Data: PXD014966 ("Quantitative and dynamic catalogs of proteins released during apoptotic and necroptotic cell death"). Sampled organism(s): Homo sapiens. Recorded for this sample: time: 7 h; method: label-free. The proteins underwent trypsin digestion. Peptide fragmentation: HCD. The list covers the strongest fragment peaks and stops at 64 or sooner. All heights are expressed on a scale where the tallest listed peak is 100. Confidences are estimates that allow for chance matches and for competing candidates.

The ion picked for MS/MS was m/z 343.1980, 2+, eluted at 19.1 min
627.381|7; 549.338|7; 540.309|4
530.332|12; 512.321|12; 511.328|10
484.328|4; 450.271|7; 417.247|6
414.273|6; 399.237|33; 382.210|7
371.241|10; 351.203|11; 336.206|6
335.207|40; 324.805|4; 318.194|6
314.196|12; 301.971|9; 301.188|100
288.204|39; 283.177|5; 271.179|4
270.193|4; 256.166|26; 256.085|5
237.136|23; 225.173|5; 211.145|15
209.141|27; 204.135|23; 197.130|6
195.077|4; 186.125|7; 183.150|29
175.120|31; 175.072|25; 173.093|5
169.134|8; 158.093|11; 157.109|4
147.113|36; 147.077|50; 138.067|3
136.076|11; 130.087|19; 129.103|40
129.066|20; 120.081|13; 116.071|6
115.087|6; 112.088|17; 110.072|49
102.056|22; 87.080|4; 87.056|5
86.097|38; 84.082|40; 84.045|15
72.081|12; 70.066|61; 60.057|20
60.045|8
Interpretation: SSPLPGK
Estimated probability: 0.98
Modified residues: none | Molecular formula: C30H52N8O10 | Precursor mass error: +1.2 ppm | Share of listed intensity explained: 44% | Bond coverage: 5 of 6 | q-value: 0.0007 | Neutral mass: 684.381 Da | Stretches of unproven order: none
Peaks accounted for: a1+ = 60.045, P immonium = 70.066, K-NH3 immonium = 84.082, L/I immonium = 86.097, y1-H2O+ = 129.103, y1-NH3+ = 130.087, a2+ = 147.077, y1+ = 147.113, b2+ = 175.072, y2-H2O+ = 186.125, y2+ = 204.135, y5++ = 256.166, y3-H2O+ = 283.177, y3+ = 301.188, y4+ = 414.273, y5+ = 511.328